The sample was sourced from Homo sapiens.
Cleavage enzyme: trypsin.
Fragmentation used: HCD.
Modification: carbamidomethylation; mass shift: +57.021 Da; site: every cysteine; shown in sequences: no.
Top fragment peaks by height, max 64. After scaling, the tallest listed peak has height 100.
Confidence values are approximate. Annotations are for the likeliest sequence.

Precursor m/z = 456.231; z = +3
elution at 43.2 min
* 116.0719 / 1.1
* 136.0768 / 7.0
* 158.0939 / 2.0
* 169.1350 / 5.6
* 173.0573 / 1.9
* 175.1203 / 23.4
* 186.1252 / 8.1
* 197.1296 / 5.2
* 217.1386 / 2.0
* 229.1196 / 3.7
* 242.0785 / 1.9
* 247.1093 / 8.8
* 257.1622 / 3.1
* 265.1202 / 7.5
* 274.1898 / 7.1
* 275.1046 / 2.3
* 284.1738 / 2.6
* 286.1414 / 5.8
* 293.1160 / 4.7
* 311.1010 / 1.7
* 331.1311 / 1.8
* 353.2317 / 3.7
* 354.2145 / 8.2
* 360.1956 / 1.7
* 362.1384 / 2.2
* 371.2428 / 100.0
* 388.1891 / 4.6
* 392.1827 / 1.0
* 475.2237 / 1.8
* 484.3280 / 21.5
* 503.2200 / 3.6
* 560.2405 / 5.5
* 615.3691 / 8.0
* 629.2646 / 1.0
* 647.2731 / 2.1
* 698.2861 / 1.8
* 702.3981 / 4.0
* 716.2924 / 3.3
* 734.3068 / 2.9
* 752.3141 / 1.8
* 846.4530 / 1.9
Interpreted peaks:
  175.1203 y1 +R
  274.1898 y2 +V
  371.2428 y3 +P
  186.1252 y3 2+
  484.3280 y4 +I
  615.3691 y5 +M
  702.3981 y6 +S
  846.4530 y8 +GS
  293.1160 b2 +EY
  752.3141 b7
  158.0939 y1-NH3
  257.1622 y2-NH3
  353.2317 y3-H2O
  354.2145 y3-NH3
  275.1046 b2-H2O
  388.1891 b3-H2O
  503.2200 b4-H2O
  560.2405 b5-H2O
  647.2731 b6-H2O
  734.3068 b7-H2O
  265.1202 a2
  169.1350 PV-CO internal
  173.0573 DG internal
  197.1296 PV internal
  229.1196 LD internal
  286.1414 LDG internal
  392.1827 YLD internal
  136.0768 Imm-Y
ID: EYLDGSSMIPVR (high, 99%)
Mods: none; Elemental formula: C59H95N15O20S; Monoisotopic mass: 1365.6599 Da; Bond coverage: 8 of 11; Source protein: EP300-interacting inhibitor of differentiation 2B (EID2B, Q96D98); Taxon: Homo sapiens; Observed mass: 1365.671 Da